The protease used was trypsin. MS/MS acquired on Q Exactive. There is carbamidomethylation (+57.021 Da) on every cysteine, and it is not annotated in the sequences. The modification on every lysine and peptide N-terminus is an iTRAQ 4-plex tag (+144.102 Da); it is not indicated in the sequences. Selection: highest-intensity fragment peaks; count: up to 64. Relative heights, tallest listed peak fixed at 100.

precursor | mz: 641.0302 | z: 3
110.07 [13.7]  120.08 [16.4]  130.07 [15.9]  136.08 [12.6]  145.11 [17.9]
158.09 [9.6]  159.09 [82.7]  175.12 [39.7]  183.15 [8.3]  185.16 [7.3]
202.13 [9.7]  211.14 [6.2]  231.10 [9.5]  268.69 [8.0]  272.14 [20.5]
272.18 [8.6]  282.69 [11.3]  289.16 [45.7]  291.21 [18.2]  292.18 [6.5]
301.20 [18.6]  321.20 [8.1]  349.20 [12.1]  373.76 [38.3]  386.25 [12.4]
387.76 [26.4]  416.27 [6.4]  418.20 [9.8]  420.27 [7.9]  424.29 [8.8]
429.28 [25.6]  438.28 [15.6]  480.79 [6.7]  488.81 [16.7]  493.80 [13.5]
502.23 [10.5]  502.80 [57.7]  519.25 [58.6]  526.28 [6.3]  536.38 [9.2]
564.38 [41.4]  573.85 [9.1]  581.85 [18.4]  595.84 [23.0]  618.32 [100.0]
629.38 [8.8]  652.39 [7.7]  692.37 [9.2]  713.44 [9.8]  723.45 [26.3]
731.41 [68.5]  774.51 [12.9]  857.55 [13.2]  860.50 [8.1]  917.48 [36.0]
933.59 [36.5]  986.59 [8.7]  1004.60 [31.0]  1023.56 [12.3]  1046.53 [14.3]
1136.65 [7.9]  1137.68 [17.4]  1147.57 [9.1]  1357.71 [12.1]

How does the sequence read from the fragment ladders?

Neutral mass 1920.069 Da (precursor m/z 641.0302, 3+).

y ions read from the C-terminal end; the starting point is water plus a proton (19.018):
y1 175.12: +156.10 = R
y2 289.16: +114.04 = N
y3 418.20: +129.04 = E
y4 519.25: +101.05 = T
y5 618.32: +99.07 = V
y6 731.41: +113.09 = L/I
y7 917.48: +186.07 = W
y8 1046.53: +129.05 = E
y9 1147.57: +101.04 = T
y11 1357.71: +210.14 = a mass that would fit L/I + P
What is left from the last y ion to MH+: 563.37 = a mass that would fit F + K(+144.10), after taking off the terminal +144.10

b ladder from the N-terminus, baseline proton = 1.007:
b1 292.18: +291.17 = F with the terminal +144.10
b2 564.38: +272.20 = K(+144.10)
b4 774.51: +210.13 = a mass that would fit L/I + P
b6 1004.60: +230.09 = a mass that would fit E + T, or M + V

Partial sequence: FK[gap 210.13]TEWLVTENR. L stands for leucine or isoleucine, which have the same mass.

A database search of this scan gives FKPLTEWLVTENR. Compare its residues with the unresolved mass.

- PL: calculated 210.137, observed 210.13
Its calculated mass is 1920.071 Da, and the precursor gives 1920.069.

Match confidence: 0.99
Assignments: F immonium at 120.08, cleaved tag at 145.11, y1-NH3+ at 158.09, W immonium at 159.09, y1+ at 175.12, internal-PL-CO at 183.15, internal-PL at 211.14, internal-TE at 231.10, y2-NH3+ at 272.14, b2++ at 282.69, y2+ at 289.16, b1+ at 292.18, b4++ at 387.76, y3+ at 418.20, b5-H2O++ at 429.28, b5++ at 438.28, b6-H2O++ at 493.80, y4-NH3+ at 502.23, b6++ at 502.80, y4+ at 519.25, a2+ at 536.38, b2+ at 564.38, b7++ at 595.84, y5+ at 618.32, b8++ at 652.39, y6+ at 731.41, b4+ at 774.51, b5-H2O+ at 857.55, y7+ at 917.48, b6-H2O+ at 986.59, b6+ at 1004.60, y8+ at 1046.53, y9+ at 1147.57, y11+ at 1357.71